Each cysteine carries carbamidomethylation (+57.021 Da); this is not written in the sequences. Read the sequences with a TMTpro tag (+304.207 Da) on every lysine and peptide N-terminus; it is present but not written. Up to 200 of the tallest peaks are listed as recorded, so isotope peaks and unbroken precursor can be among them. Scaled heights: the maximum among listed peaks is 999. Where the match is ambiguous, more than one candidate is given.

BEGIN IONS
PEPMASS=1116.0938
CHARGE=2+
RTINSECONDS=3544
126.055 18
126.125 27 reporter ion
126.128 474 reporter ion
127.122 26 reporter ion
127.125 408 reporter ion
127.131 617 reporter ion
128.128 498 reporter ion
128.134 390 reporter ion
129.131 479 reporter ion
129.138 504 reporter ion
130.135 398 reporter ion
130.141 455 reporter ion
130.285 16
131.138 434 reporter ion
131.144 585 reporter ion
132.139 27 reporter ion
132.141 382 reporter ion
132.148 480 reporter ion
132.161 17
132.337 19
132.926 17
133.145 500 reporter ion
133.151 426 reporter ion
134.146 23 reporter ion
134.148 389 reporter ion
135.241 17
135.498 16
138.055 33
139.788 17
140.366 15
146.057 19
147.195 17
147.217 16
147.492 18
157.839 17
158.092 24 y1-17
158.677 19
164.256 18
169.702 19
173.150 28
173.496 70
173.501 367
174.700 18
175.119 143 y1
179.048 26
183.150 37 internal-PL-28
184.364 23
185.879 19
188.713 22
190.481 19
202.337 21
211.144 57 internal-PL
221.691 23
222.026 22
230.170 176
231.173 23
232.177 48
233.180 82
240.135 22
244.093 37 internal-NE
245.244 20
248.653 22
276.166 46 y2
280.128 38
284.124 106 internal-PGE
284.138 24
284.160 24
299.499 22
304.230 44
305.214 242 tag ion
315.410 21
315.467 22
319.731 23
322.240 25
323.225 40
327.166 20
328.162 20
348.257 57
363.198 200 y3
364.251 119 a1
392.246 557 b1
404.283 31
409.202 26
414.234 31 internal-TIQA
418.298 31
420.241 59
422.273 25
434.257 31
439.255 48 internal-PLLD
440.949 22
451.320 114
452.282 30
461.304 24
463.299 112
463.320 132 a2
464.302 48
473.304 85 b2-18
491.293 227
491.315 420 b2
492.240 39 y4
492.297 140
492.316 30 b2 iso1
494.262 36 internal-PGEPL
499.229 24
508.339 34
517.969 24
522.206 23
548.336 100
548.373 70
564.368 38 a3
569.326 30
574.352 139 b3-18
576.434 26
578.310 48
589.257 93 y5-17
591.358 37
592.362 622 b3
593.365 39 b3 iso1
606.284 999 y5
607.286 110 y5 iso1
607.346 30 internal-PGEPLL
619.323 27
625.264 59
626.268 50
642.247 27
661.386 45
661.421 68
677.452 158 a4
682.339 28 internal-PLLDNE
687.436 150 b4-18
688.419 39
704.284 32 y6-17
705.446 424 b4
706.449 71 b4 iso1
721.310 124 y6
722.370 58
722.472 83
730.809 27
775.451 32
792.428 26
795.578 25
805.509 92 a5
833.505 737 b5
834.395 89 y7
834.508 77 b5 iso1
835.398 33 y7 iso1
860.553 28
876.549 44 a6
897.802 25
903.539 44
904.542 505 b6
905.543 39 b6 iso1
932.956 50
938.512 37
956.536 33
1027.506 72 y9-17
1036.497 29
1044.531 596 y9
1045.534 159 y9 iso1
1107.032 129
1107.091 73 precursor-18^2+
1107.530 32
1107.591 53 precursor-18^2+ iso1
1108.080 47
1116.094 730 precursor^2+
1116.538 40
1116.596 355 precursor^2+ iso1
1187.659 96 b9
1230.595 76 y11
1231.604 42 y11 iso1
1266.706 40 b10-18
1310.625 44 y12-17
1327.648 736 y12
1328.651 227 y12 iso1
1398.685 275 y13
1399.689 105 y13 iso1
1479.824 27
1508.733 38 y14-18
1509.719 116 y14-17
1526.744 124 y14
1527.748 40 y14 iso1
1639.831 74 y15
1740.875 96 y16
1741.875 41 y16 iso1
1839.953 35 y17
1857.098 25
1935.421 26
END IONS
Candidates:
1) SVTIQAPGEPLLDNESTR (confidence 99%)
Mods: only the fixed ones; Chemical formula: C89[13C]7H160N24[15N]2O34; Matched intensity: 82%; Backbone bonds with an ion: 15 of 17; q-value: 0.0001; Measured neutral mass: 2230.173 Da; Order not fixed by the main ion series: G8-E9, P10-L11

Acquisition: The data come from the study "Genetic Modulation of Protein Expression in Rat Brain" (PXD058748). The sample comes from Rattus norvegicus. The sample: material: whole brain. The protease used was trypsin. Measured on Orbitrap Fusion (HCD).